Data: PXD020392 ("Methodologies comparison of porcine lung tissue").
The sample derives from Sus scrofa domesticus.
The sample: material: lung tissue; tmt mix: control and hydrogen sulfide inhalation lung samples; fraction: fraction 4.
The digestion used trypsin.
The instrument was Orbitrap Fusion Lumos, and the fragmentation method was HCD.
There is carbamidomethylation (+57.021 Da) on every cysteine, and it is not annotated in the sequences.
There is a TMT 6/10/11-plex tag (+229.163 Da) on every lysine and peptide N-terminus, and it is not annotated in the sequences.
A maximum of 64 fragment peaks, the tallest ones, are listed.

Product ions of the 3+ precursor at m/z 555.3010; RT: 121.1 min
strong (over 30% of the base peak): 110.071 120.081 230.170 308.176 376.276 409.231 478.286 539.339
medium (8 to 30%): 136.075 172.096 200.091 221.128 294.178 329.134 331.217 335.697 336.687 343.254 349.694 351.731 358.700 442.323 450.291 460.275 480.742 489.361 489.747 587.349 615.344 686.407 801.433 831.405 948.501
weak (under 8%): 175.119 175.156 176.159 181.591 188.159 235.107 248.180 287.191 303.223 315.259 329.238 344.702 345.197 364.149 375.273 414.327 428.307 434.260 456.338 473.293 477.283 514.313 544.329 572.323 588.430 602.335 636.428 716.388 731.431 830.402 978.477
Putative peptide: TFHTFDFYK (99%)
Molecular formula: C76[13C]8H116N14[15N]2O19; Calculated monoisotopic mass: 1662.8812 Da; Error: -0.0 ppm; Explained intensity: 62%; Bonds covered: 8 of 8; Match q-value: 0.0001; Neutral mass: 1662.881 Da
Fragment matches:
110.071 Imm-H
120.081 Imm-F
136.075 Imm-Y
230.170 tag ion
303.223 a1
308.176 b3++
331.217 b1
349.694 b4-H2O++
358.700 b4++
364.149 int(TFD)
376.276 y1
450.291 a2
460.275 b2-H2O
478.286 b2
480.742 b6-H2O++
489.747 b6++
539.339 y2
587.349 a3
615.344 b3
686.407 y3
716.388 b4
801.433 y4
948.501 y5
Likely interfering peptide: TAAENDFVVLK [z=3] - b3 473.293, y2 489.361, y3 588.430, b4 602.335, b6 831.405, b7 978.477